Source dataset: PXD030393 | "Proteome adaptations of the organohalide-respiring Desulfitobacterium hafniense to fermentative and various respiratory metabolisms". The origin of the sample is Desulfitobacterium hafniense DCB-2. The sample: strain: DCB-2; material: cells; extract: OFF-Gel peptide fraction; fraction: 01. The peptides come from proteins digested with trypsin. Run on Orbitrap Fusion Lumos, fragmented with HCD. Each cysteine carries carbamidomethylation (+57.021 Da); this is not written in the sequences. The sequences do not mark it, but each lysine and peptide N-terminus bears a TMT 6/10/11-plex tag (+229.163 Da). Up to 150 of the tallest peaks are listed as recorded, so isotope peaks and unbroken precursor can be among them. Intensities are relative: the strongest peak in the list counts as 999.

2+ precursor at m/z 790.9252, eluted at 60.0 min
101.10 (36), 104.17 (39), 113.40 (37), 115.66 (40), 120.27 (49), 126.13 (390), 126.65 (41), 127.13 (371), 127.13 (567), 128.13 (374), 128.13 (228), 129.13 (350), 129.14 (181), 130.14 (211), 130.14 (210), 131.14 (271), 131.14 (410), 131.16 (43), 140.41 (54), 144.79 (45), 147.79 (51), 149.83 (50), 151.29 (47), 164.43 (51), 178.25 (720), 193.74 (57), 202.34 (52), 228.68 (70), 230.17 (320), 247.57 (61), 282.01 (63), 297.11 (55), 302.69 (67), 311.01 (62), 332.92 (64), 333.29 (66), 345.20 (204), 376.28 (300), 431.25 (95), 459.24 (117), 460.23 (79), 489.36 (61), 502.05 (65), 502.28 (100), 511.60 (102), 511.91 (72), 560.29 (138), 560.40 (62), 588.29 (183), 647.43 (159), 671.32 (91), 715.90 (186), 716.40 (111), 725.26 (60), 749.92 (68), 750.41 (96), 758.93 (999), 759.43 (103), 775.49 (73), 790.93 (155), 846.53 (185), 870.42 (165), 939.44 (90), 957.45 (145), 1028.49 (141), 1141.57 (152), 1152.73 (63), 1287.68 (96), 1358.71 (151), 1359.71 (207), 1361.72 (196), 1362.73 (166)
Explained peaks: 126.13 (tag reporter), 127.13 (tag reporter), 127.13 (tag reporter), 128.13 (tag reporter), 128.13 (tag reporter), 129.13 (tag reporter), 129.14 (tag reporter), 130.14 (tag reporter), 130.14 (tag reporter), 131.14 (tag reporter), 131.14 (tag reporter), 230.17 (whole tag), 345.20 (b1), 376.28 (y1), 431.25 (a2), 459.24 (b2), 489.36 (y2), 560.29 (a3), 560.40 (y3), 588.29 (b3), 647.43 (y4), 671.32 (b4-CH4SO), 758.93 (precursor-CH4SO 2+), 759.43 (precursor-CH4SO 2+ 13C), 775.49 (y5), 790.93 (precursor 2+), 846.53 (y6), 870.42 (b6-CH4SO), 957.45 (b7-CH4SO), 1028.49 (b8-CH4SO), 1141.57 (b9-CH4SO)
Candidate: DNEM(+15.99)AQSALK (prob. 0.99)
Modifications: oxidation on M4 | Error: +4.9 ppm | Share of listed intensity explained: 66% | Bond coverage: 9 of 9 | Organism: Desulfitobacterium hafniense | Observed mass: 1579.836 Da